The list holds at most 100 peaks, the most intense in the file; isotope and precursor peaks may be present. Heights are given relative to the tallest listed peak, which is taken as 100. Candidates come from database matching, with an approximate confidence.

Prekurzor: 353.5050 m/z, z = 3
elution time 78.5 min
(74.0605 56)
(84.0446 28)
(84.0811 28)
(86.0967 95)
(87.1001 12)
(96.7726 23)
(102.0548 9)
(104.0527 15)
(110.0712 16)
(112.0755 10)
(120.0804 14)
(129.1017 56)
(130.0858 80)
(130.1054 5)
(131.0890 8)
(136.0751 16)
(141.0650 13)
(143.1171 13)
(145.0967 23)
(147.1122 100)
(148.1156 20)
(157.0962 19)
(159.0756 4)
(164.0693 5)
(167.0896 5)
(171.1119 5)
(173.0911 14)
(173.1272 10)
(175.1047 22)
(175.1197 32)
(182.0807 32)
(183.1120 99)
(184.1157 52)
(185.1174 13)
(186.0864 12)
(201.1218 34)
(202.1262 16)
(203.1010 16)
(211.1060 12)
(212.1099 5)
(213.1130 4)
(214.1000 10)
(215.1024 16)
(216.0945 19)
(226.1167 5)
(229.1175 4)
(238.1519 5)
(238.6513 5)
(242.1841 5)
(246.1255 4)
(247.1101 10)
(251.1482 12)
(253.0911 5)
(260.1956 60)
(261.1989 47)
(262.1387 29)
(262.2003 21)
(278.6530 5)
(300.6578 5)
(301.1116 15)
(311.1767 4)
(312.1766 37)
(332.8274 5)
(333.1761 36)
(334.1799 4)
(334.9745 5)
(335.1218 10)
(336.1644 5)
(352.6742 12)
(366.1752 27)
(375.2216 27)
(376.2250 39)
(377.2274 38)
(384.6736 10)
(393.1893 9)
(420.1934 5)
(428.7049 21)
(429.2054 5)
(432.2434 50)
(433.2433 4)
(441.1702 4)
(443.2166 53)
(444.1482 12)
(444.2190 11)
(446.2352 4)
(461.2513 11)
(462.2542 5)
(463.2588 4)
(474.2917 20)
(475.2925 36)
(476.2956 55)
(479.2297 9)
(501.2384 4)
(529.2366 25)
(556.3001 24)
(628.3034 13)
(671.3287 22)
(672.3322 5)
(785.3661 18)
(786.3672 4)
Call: TTANDLMHR, probability 99%
Modified residues: none; Theoretical neutral mass: 1057.4975 Da; Precursor error: -4.1 ppm; Share of listed intensity explained: 26%; Observed mass: 1057.493 Da; Termini: one end was not made by the enzyme
Peak assignments: 86.10: immonium L/I; 74.06: a(1); 443.22: y(3); 312.18: y(2); 175.12: y(1); 556.30: y(4); 175.10: a(2); 671.33: y(5); 428.70: y(7) 2+; 785.37: y(6); 110.07: immonium H; 203.10: b(2); 104.05: immonium M; 301.11: int AND; 87.10: immonium L/I isotope; 444.22: y(3) isotope; 384.67: y(6)-NH3 2+; 479.23: y(8) 2+; 393.19: y(6) 2+; 336.16: y(5) 2+; 429.21: y(7) 2+ isotope; 420.19: y(7)-NH3 2+; 672.33: y(5) isotope; 278.65: y(4) 2+; 786.37: y(6) isotope

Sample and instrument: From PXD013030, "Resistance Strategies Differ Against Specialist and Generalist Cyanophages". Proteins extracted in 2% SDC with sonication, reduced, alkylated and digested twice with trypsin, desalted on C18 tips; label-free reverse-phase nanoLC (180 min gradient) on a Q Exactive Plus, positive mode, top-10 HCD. Experimental condition: organism: Synechococcus; treatment: cyanophage infection. The proteins underwent trypsin digestion. MS/MS fragmentation: HCD.